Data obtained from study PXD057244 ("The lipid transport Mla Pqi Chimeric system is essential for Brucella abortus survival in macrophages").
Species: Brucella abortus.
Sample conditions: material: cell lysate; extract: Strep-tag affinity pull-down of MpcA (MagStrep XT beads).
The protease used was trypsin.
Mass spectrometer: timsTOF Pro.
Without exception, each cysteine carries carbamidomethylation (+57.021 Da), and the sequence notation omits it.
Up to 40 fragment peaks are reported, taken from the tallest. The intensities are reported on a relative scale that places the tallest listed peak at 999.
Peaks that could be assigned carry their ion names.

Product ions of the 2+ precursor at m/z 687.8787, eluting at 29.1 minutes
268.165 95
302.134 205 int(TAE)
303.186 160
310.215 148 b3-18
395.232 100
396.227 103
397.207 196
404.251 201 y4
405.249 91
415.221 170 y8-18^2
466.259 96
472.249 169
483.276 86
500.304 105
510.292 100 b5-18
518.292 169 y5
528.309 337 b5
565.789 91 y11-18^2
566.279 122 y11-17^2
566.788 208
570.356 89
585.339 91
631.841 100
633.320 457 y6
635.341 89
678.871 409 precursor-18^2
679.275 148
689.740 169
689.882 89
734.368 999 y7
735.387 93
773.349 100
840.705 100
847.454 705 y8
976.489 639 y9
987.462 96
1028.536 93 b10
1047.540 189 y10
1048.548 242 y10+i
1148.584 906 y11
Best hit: ILTAEITDNGVTK (high)
Modified residues: none
Formula: C59H103N15O22
Calculated mass: 1373.7402 Da
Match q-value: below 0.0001
Species: Brucella abortus
Stretches of unproven order: V11-K13